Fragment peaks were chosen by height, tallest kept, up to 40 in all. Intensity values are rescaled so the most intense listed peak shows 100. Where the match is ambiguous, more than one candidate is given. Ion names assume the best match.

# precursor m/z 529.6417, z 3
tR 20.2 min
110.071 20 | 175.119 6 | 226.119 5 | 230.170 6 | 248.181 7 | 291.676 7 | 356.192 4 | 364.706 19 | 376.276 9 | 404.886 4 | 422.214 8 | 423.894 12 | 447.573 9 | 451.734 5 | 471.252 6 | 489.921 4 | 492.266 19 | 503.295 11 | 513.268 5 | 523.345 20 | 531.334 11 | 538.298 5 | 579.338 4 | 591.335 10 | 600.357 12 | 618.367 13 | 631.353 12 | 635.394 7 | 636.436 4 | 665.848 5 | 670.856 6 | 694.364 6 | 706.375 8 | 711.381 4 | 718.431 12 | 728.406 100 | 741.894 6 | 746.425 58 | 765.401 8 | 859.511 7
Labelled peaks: y1 at 175.119, y4 at 503.295, y5 at 631.353, y6 at 728.406, y6^2 at 364.706, b3 at 531.334, b4 at 618.367, b5 at 746.425, b6 at 859.511, y6-NH3 at 711.381, y6-NH3^2 at 356.192, b4-H2O at 600.357, a5 at 718.431, int(PQ) at 226.119, whole tag at 230.170
Rank 1: (tmt)-LSTSQIPQSQIR, 0.99
Modified residues: a TMT 6/10/11-plex tag on the N-terminus
Calculated mass: 1585.8991 Da
Precursor error: +2.7 ppm
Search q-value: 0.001
Organism: Homo sapiens
Measured neutral mass: 1585.903 Da

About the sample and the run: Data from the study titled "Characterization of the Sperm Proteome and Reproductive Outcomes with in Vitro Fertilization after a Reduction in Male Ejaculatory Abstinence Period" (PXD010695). The sample is from Homo sapiens. The sample: material: sperm from semen; clinical group: normal. The proteins underwent trypsin digestion. Setup: Orbitrap Fusion, HCD.